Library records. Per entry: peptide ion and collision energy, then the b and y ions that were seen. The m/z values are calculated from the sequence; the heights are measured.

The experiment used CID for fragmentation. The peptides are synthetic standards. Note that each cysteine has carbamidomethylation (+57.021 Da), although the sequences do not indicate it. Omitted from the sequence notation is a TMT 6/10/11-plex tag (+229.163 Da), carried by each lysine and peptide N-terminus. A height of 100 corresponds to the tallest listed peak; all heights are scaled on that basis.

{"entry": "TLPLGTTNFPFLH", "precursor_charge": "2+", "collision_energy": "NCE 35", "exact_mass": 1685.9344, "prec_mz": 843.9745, "msms": [[1531.872, 45, "b12+"], [1418.788, 16, "b11+"], [1356.731, 4, "y12+"], [1271.720, 2, "b10+"], [1243.647, 23, "y11+"], [1174.667, 100, "b9+"], [1146.594, 13, "y10+"], [1033.510, 5, "y9+"], [1027.599, 29, "b8+"], [976.489, 6, "y8+"], [913.556, 13, "b7+"], [875.441, 6, "y7+"], [812.508, 44, "b6+"], [774.393, 9, "y6+"], [711.460, 24, "b5+"], [678.869, 5, "y12++"], [660.350, 15, "y5+"], [654.439, 30, "b4+"], [622.327, 3, "y11++"], [573.801, 2, "y10++"], [541.355, 2, "b3+"], [517.259, 2, "y9++"], [513.282, 44, "y4+"], [444.302, 41, "b2+"], [416.229, 7, "y3+"], [331.218, 11, "b1+"], [269.161, 8, "y2+"]]}

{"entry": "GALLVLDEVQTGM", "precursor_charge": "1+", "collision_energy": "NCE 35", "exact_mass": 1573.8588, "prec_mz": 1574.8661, "msms": [[1425.815, 14, "b12+"], [1368.794, 30, "b11+"], [1267.746, 64, "b10+"], [1139.687, 77, "b9+"], [1040.619, 84, "b8+"], [911.576, 100, "b7+"], [796.549, 30, "b6+"], [683.465, 47, "b5+"], [584.397, 36, "b4+"], [471.313, 12, "b3+"]]}

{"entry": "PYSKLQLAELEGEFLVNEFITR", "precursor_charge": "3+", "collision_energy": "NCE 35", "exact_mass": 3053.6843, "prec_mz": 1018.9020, "msms": [[1879.980, 5, "y16+"], [1788.031, 1, "b12+"], [1766.896, 7, "y15+"], [1731.009, 2, "b11+"], [1695.859, 11, "y14+"], [1601.967, 2, "b10+"], [1566.816, 18, "y13+"], [1488.883, 5, "b9+"], [1453.732, 24, "y12+"], [1440.794, 10, "b21++"], [1364.742, 1, "y21++"], [1359.840, 4, "b8+"], [1333.728, 16, "b19++"], [1324.690, 48, "y11+"], [1288.803, 4, "b7+"], [1283.210, 14, "y20++"], [1267.668, 10, "y10+"], [1260.193, 5, "b18++"], [1239.694, 4, "y19++"], [1195.672, 4, "b17++"], [1175.719, 4, "b6+"], [1138.625, 55, "y9+"], [1089.117, 52, "b15++"], [1061.065, 2, "y18++"], [1047.660, 8, "b5+"], [1032.574, 29, "b14++"], [1004.523, 15, "y17++"], [991.557, 35, "y8+"], [959.040, 47, "b13++"], [940.494, 10, "y16++"], [934.576, 12, "b4+"], [894.519, 21, "b12++"], [883.952, 30, "y15++"], [878.473, 29, "y7+"], [866.008, 100, "b11++"], [801.487, 62, "b10++"], [783.912, 3, "y13++"], [779.405, 32, "y6+"], [744.945, 57, "b9++"], [680.424, 35, "b8++"], [665.362, 7, "y5+"], [644.905, 30, "b7++"], [634.338, 2, "y10++"], [588.363, 29, "b6++"], [577.318, 3, "b3+"], [536.319, 5, "y4+"], [524.334, 10, "b5++"], [490.286, 5, "b2+"], [467.792, 3, "b4++"], [389.251, 2, "y3+"]]}

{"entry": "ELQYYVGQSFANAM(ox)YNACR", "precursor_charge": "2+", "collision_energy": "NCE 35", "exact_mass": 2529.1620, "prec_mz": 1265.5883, "msms": [[1767.758, 1, "y15+"], [1604.694, 2, "y14+"], [1515.768, 1, "b11+"], [1505.626, 4, "y13+"], [1320.546, 2, "y11+"], [1297.663, 1, "b9+"], [1233.514, 100, "y10+"], [1210.631, 3, "b8+"], [1082.572, 2, "b7+"], [1025.551, 7, "b6+"], [1015.408, 1, "y8+"], [926.482, 6, "b5+"], [763.419, 4, "b4+"], [600.355, 4, "b3+"], [472.297, 1, "b2+"]]}

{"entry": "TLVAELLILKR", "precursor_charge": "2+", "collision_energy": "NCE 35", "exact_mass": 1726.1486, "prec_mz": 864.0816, "msms": [[1553.044, 30, "b10+"], [1396.945, 27, "y10+"], [1283.861, 49, "y9+"], [1195.786, 16, "b9+"], [1184.793, 97, "y8+"], [1113.756, 41, "y7+"], [1082.702, 32, "b8+"], [984.713, 62, "y6+"], [969.618, 51, "b7+"], [871.629, 30, "y5+"], [856.534, 14, "b6+"], [777.026, 100, "b10++"], [758.545, 41, "y4+"], [743.450, 95, "b5+"], [698.976, 57, "y10++"], [645.461, 30, "y3+"], [642.434, 11, "y9++"], [614.407, 38, "b4+"], [592.900, 5, "y8++"], [557.381, 3, "y7++"], [543.370, 62, "b3+"], [532.377, 16, "y2+"], [492.860, 11, "y6++"], [444.302, 57, "b2+"], [331.218, 35, "b1+"]]}

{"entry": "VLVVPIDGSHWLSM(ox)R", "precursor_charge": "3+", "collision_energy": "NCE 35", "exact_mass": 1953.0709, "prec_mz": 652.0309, "msms": [[1314.626, 3, "y11+"], [1109.677, 8, "b9+"], [1104.489, 6, "y9+"], [989.462, 6, "y8+"], [965.623, 28, "b7+"], [890.487, 3, "b14++"], [850.596, 8, "b6+"], [845.409, 11, "y6+"], [816.969, 6, "b13++"], [813.427, 3, "y14++"], [773.453, 22, "b12++"], [756.885, 6, "y13++"], [716.911, 28, "b11++"], [708.350, 31, "y5+"], [707.351, 8, "y12++"], [657.817, 6, "y11++"], [640.460, 100, "b4+"], [623.871, 50, "b10++"], [552.748, 14, "y9++"], [541.391, 33, "b3+"], [522.270, 25, "y4+"], [495.235, 56, "y8++"], [466.724, 3, "y7++"], [442.323, 11, "b2+"], [423.208, 22, "y6++"], [409.186, 11, "y3+"], [329.239, 8, "b1+"]]}

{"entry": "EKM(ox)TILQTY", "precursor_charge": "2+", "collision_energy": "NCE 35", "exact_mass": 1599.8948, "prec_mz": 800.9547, "msms": [[1318.781, 3, "b7+"], [1242.697, 4, "y8+"], [1190.722, 19, "b6+"], [1077.638, 17, "b5+"], [964.554, 4, "b4+"], [863.506, 2, "b3+"], [738.403, 1, "y6+"], [716.471, 4, "b2+"], [710.418, 67, "b8++"], [659.894, 100, "b7++"], [637.356, 2, "y5+"], [595.865, 49, "b6++"], [539.323, 34, "b5++"], [524.271, 2, "y4+"], [482.781, 7, "b4++"], [411.187, 3, "y3+"], [359.213, 7, "b1+"], [283.129, 3, "y2+"]]}

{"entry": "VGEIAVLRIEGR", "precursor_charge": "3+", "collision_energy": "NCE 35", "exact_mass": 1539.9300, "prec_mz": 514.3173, "msms": [[911.576, 2, "b7+"], [798.492, 14, "b6+"], [743.452, 2, "y6+"], [699.424, 28, "b5+"], [683.916, 21, "b11++"], [655.406, 100, "b10++"], [630.368, 2, "y5+"], [628.387, 25, "b4+"], [606.857, 26, "y11++"], [590.884, 8, "b9++"], [578.346, 2, "y10++"], [534.342, 18, "b8++"], [474.267, 21, "y4+"], [457.283, 6, "y8++"], [421.764, 2, "y7++"], [386.260, 8, "b2+"], [372.230, 3, "y6++"], [361.183, 5, "y3+"], [329.239, 8, "b1+"], [315.688, 2, "y5++"], [232.140, 49, "y2+"], [175.119, 3, "y1+"]]}